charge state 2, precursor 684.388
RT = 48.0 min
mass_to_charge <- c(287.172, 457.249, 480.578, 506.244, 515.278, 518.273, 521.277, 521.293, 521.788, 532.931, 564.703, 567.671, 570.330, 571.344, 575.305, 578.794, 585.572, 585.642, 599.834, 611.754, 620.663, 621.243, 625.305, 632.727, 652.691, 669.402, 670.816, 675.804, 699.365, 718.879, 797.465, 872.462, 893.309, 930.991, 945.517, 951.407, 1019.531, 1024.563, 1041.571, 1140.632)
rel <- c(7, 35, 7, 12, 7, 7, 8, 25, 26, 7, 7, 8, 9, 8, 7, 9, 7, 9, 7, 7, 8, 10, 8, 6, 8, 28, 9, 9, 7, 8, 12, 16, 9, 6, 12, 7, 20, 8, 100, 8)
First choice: VQVPFQVLPGQR (99%)
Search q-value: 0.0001; Observed mass: 1366.761 Da; Residues the ladder does not order: V1-Q2, P4-F5, P9-R12
Labelled peaks: y4 at 457.249 | y9^2 at 521.293 | y5 at 570.330 | y6 at 669.402 | b6 at 699.365 | y7 at 797.465 | y9-NH3 at 1024.563 | y9 at 1041.571 | y10 at 1140.632

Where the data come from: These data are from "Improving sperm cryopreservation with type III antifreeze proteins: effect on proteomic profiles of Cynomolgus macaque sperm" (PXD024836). The sample: organism: Macaca fascicularis; material: sperm. Protease used: trypsin. MS instrument: timsTOF Pro.